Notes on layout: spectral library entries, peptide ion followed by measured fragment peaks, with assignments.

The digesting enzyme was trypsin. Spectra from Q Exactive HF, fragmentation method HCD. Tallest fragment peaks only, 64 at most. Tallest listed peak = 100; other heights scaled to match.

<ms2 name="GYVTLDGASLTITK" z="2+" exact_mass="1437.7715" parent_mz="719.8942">
<productMz>159.092 170.117 173.128 183.113 187.144 193.097 201.123 215.139 221.092 221.103 235.144 244.165 248.160 275.139 284.160 289.155 296.197 320.160 330.166 361.244 378.199 388.223 403.197 417.213 421.208 429.235 462.293 471.259 488.288 489.274 506.297 509.236 516.281 527.247 534.291 545.257 575.376 600.846 601.348 622.320 640.330 658.342 662.408 710.888 723.366 733.445 735.346 741.376 759.382 790.467 854.459 865.443 868.392 887.484 905.494 963.464 981.483 1000.567 1018.577 1062.470 1101.617 1119.625 1177.601 1218.695</productMz>
<height>3 4 8 4 20 59 21 9 78 5 3 7 18 10 3 3 5 28 5 10 3 5 22 9 25 3 18 5 3 3 5 3 12 6 4 3 5 3 3 4 7 4 24 4 3 9 5 5 4 53 3 3 4 6 100 7 3 3 49 3 5 76 3 10</height>
<ion>"" "" "internal VT-CO" "internal VT-H2O" "internal TL-CO" "a2" "internal VT" "internal TL" "b2" "" "" "" "y2" "" "" "" "" "b3" "internal TLD" "y3" "" "" "b4-H2O" "" "b4" "internal VTLD" "y4" "" "" "" "a5" "" "b5-H2O" "" "b5" "" "y5" "y12-H2O^2" "y12-H2O^2 isotope" "" "" "" "y6" "precursor-H2O^2" "" "y7" "" "" "" "y8" "" "" "" "y9-H2O" "y9" "" "" "y10-H2O" "y10" "" "y11-H2O" "y11" "" "y12"</ion>
</ms2>
ID confidence: 0.99